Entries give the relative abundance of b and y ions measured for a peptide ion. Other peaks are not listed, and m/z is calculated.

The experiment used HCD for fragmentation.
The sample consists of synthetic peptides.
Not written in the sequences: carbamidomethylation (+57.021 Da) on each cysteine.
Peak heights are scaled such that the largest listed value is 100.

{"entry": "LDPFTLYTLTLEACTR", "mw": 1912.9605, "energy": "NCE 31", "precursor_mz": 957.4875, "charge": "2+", "x": [1685.857, 1588.804, 1441.736, 1340.688, 1227.604, 1064.541, 963.493, 951.482, 850.409, 843.432, 749.361, 687.371, 636.277, 574.287, 507.234, 473.239, 436.197, 326.171, 276.167, 229.118, 175.119], "h": [2, 4, 30, 40, 100, 84, 41, 4, 62, 9, 25, 15, 24, 12, 22, 3, 5, 5, 3, 2, 4], "assignment": ["y(14)", "y(13)", "y(12)", "y(11)", "y(10)", "y(9)", "y(8)", "b(8)", "y(7)", "y(14)++", "y(6)", "b(6)", "y(5)", "b(5)", "y(4)", "b(4)", "y(3)", "b(3)", "y(2)", "b(2)", "y(1)"]}

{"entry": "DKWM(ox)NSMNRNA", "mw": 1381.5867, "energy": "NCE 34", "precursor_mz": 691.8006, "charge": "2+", "x": [1139.472, 953.393, 909.359, 806.357, 647.277, 605.282, 577.244, 570.240, 474.242, 455.183, 430.208, 360.199, 244.129, 204.098], "h": [40, 62, 28, 100, 14, 36, 48, 13, 27, 4, 58, 14, 73, 4], "assignment": ["y(9)", "y(8)", "b(7)", "y(7)", "b(10)++", "y(5)", "b(4)", "y(9)++", "y(4)", "b(7)++", "b(3)", "y(3)", "b(2)", "y(2)"]}

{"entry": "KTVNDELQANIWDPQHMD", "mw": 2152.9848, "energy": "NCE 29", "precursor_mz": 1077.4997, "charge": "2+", "x": [1527.744, 1467.669, 1412.717, 1155.489, 1113.553, 1041.446, 1010.981, 999.511, 945.461, 928.362, 800.415, 742.282, 687.331, 627.255, 558.288, 530.203, 443.261, 402.144, 329.218, 230.150], "h": [10, 3, 5, 11, 8, 8, 10, 10, 15, 14, 12, 20, 8, 100, 13, 3, 2, 46, 4, 3], "assignment": ["b(13)", "y(12)", "b(12)", "y(9)", "b(10)", "y(8)", "b(17)++", "b(9)", "b(16)++", "y(7)", "b(7)", "y(6)", "b(6)", "y(5)", "b(5)", "y(4)", "b(4)", "y(3)", "b(3)", "b(2)"]}

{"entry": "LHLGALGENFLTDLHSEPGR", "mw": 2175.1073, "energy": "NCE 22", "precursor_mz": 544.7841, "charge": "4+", "x": [1052.552, 905.484, 791.441, 786.376, 757.865, 693.344, 691.359, 682.327, 662.398, 642.662, 636.323, 605.377, 583.322, 562.788, 562.281, 544.623, 526.780, 524.586, 506.246, 505.579, 492.293, 462.565, 458.236, 455.723, 453.246, 424.551, 421.256, 398.209, 396.224, 375.528, 364.234, 341.667, 337.833, 331.703, 329.193, 303.192, 251.150], "h": [4, 13, 14, 4, 1, 32, 1, 3, 13, 2, 33, 19, 3, 99, 2, 18, 20, 2, 100, 2, 15, 10, 1, 7, 14, 7, 1, 9, 10, 3, 2, 2, 1, 3, 4, 2, 5], "assignment": ["b(10)", "b(9)", "b(8)", "y(14)++", "y(13)++", "y(12)++", "b(13)++", "y(6)", "b(7)", "y(18)+++", "y(11)++", "b(6)", "b(11)++", "y(10)++", "y(15)+++", "b(15)+++", "b(10)++", "y(14)+++", "y(9)++", "y(13)+++", "b(5)", "y(12)+++", "y(4)", "y(8)++", "b(9)++", "y(11)+++", "b(4)", "y(7)++", "b(8)++", "y(10)+++", "b(3)", "y(6)++", "y(9)+++", "b(7)++", "y(3)", "b(6)++", "b(2)"]}